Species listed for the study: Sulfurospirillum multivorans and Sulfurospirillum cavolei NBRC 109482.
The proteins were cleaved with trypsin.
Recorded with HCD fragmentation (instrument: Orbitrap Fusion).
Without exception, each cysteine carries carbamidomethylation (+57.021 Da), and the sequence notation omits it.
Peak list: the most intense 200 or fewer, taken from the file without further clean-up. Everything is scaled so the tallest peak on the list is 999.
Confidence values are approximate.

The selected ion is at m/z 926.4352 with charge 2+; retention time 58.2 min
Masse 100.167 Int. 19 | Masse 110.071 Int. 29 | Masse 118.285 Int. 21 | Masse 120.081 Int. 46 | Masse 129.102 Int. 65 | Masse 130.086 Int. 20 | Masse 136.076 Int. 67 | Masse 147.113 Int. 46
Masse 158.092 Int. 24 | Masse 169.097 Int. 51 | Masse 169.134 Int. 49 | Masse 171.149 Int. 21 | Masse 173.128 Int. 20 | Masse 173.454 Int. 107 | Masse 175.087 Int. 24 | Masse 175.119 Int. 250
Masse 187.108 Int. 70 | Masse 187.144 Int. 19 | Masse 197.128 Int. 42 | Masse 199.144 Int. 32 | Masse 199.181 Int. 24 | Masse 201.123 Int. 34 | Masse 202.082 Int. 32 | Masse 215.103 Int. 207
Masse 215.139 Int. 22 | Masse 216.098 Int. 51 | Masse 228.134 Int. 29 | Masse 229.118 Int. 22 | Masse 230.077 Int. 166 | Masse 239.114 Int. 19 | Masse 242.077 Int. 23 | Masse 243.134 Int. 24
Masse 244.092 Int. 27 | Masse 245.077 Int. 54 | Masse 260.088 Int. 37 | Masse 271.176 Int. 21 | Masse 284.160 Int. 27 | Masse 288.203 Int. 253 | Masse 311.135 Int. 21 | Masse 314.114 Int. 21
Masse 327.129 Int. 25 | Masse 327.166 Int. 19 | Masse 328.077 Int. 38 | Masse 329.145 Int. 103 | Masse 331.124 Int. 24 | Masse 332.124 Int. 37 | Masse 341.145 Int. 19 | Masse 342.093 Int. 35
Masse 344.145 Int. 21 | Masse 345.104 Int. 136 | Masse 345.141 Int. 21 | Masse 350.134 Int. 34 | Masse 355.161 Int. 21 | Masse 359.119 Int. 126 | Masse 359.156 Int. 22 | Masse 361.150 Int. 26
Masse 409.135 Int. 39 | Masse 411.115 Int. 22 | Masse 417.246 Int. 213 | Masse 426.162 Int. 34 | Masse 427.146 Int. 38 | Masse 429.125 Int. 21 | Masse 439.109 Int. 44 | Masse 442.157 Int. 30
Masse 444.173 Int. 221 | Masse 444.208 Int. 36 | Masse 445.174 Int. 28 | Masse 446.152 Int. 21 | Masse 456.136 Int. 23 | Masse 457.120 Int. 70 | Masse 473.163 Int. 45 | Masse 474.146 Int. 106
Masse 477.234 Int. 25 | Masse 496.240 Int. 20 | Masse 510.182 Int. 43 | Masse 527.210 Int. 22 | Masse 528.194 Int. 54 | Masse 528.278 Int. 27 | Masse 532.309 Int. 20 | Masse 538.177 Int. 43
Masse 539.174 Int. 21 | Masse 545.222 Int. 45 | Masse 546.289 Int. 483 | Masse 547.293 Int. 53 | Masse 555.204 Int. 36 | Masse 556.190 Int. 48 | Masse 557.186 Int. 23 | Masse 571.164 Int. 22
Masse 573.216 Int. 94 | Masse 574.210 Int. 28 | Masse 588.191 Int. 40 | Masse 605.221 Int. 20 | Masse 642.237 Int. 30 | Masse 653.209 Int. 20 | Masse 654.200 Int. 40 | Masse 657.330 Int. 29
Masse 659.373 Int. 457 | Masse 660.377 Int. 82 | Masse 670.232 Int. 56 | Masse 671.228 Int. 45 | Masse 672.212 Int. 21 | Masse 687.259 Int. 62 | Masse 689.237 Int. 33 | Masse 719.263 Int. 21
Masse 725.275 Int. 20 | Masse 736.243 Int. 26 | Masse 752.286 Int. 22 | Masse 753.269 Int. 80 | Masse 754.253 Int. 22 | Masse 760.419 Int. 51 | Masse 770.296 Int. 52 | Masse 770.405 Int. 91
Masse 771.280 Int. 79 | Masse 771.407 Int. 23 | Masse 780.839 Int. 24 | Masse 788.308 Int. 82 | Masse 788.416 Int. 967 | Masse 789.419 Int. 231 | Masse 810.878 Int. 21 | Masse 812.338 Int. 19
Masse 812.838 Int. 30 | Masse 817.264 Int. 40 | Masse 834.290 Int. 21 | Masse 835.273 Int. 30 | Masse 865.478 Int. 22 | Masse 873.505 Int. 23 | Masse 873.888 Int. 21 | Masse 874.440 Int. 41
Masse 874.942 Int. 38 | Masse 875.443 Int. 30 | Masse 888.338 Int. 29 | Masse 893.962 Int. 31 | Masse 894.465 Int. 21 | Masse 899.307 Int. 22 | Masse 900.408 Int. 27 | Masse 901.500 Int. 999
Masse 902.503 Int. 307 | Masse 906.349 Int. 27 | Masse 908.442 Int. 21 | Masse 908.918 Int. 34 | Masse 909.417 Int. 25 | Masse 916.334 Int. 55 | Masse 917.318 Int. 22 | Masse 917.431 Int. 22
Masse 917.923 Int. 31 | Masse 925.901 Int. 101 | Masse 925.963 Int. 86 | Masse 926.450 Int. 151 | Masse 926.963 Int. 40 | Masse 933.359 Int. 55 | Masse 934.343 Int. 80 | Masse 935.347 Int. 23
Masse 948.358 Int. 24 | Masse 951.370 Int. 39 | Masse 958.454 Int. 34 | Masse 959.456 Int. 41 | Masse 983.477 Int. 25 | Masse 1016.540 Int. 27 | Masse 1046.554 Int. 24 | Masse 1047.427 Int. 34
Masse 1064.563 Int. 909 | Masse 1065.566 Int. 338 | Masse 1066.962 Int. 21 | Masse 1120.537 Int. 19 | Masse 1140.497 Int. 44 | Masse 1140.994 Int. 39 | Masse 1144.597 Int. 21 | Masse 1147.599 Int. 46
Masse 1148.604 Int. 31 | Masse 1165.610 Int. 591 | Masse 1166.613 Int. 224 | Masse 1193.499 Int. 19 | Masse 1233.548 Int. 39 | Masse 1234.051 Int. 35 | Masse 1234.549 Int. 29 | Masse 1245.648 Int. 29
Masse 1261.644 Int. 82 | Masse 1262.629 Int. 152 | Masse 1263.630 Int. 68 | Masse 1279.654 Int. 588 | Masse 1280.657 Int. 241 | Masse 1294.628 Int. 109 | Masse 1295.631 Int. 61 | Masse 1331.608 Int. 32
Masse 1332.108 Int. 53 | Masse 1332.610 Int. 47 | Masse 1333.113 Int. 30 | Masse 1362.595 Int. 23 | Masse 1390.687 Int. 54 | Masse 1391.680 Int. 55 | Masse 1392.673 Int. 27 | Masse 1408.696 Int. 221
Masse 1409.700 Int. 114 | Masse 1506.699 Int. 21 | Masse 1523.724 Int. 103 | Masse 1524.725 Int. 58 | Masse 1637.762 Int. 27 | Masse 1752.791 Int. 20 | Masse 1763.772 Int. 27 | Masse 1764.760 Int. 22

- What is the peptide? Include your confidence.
  1) VDNDENTYIEIEEIR [99%]

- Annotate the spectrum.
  [(901.500, "y7"), (788.416, "y6"), (1064.563, "y8"), (1165.610, "y9"), (1279.654, "y10"), (546.289, "y4"), (659.373, "y5"), (1065.566, "y8 iso1"), (902.503, "y7 iso1"), (288.203, "y2"), (175.119, "y1"), (1280.657, "y10 iso1"), (789.419, "y6 iso1"), (1166.613, "y9 iso1"), (444.173, "b4"), (1408.696, "y11"), (417.246, "y3"), (215.103, "b2"), (230.077, "int. DN"), (1262.629, "y10-NH3"), (345.104, "int. DND"), (359.119, "int. NDE"), (1409.700, "y11 iso1"), (474.146, "int. DNDE"), (329.145, "b3"), (1523.724, "y12"), (573.216, "b5"), (770.405, "y6-H2O"), (1261.644, "y10-H2O"), (788.308, "b7"), (660.377, "y5 iso1"), (934.343, "b8-NH3"), (771.280, "b7-NH3"), (187.108, "a2"), (1263.630, "y10-NH3 iso1"), (136.076, "Y immonium"), (687.259, "b6"), (1524.725, "y12 iso1"), (670.232, "b6-NH3"), (933.359, "b8-H2O"), (1391.680, "y11-NH3"), (1390.687, "y11-H2O"), (245.077, "int. DE"), (547.293, "y4 iso1"), (770.296, "b7-H2O"), (216.098, "int. NT"), (556.190, "b5-NH3"), (1147.599, "y9-H2O"), (473.163, "int. NDEN"), (545.222, "a5"), (951.370, "b8"), (427.146, "b4-NH3"), (555.204, "b5-H2O"), (1047.427, "b9-NH3"), (426.162, "b4-H2O"), (202.082, "int. DN-CO"), (917.923, "parent-NH3^2"), (1148.604, "y9-H2O iso1"), (445.174, "b4 iso1"), (528.278, "y4-H2O"), (1392.673, "y11-NH3 iso1"), (1637.762, "y13"), (244.092, "int. EN"), (327.129, "int. ENT-H2O"), (158.092, "y1-NH3"), (1046.554, "y8-H2O"), (243.134, "int. IE"), (935.347, "b8-NH3 iso1"), (771.407, "y6-H2O iso1"), (917.431, "parent-H2O^2"), (215.139, "int. IE-CO"), (311.135, "b3-H2O"), (1506.699, "y12-NH3"), (810.878, "y13-NH3^2"), (345.141, "int. ENT"), (271.176, "y2-NH3"), (1752.791, "y14"), (1193.499, "b10")]

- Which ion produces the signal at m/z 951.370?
  mz=951.370; ion=b8; description=the first 8 residues (VDNDENTY), charge 1+

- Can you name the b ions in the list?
  b2, b3, b4, b5, b6, b7, b8 and b10.

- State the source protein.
  Transcription termination/antitermination protein NusA (nusA, A0AA86DXB4, Sulfurospirillum multivorans), residues 149 to 163.

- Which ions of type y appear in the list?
  y1, y2, y3, y4, y5, y6, y7, y8, y9, y10, y11, y12, y13 and y14.